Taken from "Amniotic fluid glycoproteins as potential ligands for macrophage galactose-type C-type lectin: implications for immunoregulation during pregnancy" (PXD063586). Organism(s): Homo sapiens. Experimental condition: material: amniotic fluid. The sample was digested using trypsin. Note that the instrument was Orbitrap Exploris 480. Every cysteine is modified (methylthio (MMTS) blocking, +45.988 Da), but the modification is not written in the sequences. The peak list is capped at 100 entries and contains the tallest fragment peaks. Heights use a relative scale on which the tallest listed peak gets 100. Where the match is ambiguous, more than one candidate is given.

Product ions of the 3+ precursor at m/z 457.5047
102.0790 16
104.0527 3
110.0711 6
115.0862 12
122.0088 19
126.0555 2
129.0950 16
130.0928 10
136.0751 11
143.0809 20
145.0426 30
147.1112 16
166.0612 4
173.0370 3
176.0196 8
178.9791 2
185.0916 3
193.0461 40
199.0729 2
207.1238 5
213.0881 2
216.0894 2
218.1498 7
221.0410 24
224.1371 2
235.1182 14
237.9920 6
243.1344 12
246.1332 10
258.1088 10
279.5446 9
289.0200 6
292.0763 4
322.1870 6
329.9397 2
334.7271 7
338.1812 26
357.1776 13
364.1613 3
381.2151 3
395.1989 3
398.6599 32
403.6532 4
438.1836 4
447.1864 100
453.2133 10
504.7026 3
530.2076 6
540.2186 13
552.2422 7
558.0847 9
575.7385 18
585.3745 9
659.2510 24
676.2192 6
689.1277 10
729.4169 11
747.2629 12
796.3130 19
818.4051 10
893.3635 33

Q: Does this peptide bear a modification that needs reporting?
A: No.

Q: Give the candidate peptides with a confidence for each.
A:
  CAAADPHECYAK, 99%

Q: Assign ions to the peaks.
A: 110.0711 = immonium H; 115.0862 = int(AA-CO); 122.0088 = a1+; 136.0751 = immonium Y; 143.0809 = int(AA); 147.1112 = y1+; 185.0916 = int(DP-CO); 193.0461 = a2+; 207.1238 = int(PH-CO); 213.0881 = int(DP); 218.1498 = y2+; 221.0410 = b2+; 235.1182 = int(PH); 258.1088 = int(AAD); 292.0763 = b3+; 364.1613 = int(PHE); 381.2151 = y3+; 398.6599 = y6++; 438.1836 = y7-H2O++; 447.1864 = y7++; 504.7026 = y8++; 530.2076 = y4+; 540.2186 = y9++; 575.7385 = y10++; 659.2510 = y5+; 676.2192 = int(PHECY); 747.2629 = int(PHECYA); 796.3130 = y6+; 893.3635 = y7+

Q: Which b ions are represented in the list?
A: b2 and b3.

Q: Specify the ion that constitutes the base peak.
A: m/z 447.1864 corresponds to y7++, i.e. the last 7 residues (PHECYAK), charge 2+.